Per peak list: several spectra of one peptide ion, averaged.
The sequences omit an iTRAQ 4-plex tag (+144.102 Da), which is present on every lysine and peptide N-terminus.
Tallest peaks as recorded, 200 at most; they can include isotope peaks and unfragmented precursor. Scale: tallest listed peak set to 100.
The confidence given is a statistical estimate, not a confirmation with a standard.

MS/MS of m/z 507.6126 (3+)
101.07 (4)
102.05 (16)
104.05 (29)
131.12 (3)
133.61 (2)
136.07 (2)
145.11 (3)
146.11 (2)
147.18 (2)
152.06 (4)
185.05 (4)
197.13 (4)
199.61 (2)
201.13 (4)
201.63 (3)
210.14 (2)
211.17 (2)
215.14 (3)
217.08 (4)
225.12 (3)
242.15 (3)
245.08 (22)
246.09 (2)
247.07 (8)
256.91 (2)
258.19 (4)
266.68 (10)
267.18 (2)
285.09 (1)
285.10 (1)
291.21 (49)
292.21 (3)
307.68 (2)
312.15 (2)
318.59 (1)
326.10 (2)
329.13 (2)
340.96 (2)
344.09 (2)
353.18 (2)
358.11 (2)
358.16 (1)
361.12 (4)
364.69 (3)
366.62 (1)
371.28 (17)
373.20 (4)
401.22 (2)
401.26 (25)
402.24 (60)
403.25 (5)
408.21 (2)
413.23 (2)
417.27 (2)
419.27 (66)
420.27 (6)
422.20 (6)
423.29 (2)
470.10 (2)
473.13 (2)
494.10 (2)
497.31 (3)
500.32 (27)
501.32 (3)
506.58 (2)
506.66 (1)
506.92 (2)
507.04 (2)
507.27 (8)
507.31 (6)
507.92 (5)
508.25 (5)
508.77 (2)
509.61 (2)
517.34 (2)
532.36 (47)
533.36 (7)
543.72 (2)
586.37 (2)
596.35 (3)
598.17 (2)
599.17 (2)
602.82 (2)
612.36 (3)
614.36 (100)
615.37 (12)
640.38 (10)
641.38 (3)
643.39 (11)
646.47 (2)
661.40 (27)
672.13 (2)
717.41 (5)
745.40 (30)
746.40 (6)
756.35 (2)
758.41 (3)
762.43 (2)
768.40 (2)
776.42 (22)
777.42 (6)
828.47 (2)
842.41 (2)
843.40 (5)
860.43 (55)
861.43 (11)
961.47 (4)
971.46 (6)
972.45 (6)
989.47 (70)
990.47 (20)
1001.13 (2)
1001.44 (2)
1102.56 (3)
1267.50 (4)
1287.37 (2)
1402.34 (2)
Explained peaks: y1 at 291.21, y1(2+) at 146.11, y2 at 419.27, y2(2+) at 210.14, y3 at 532.36, y3(2+) at 266.68, y4 at 661.40, y5 at 776.42, b1 at 258.19, b2 at 371.28, b3 at 500.32, b4 at 614.36, b5 at 745.40, b6 at 860.43, b7 at 989.47, b8 at 1102.56, y2-H2O at 401.26, y2-NH3 at 402.24, y2-NH3(2+) at 201.63, y4-H2O at 643.39, y5-H2O at 758.41, b4-H2O at 596.35, b6-H2O at 842.41, b6-NH3 at 843.40, b7-H2O at 971.46, b7-NH3 at 972.45, a4 at 586.37, a5 at 717.41, a7 at 961.47, internal DE-CO at 217.08, internal LQ at 242.15, internal DE at 245.08, internal NM at 246.09, internal MD at 247.07, internal DEL at 358.16, internal NMD at 361.12, Q immonium at 101.07, E immonium at 102.05, M immonium at 104.05, cleaved tag at 145.11, y3(2+)+i at 267.18, y1+i at 292.21, y2-NH3+i at 403.25, y2+i at 420.27, b3+i at 501.32, y3+i at 533.36, b4+i at 615.37, b5+i at 746.40, y5+i at 777.42, b6+i at 861.43, b7+i at 990.47
Proposed sequence: LIENMDELQK
Certainty: 99%
Modified residues: only the fixed ones
Molecular formula: C60[13C]6H113N15[15N]2O21S
Bonds covered: 9 of 9

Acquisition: Species: Plasmodium falciparum. The technique used to fragment the peptides was HCD.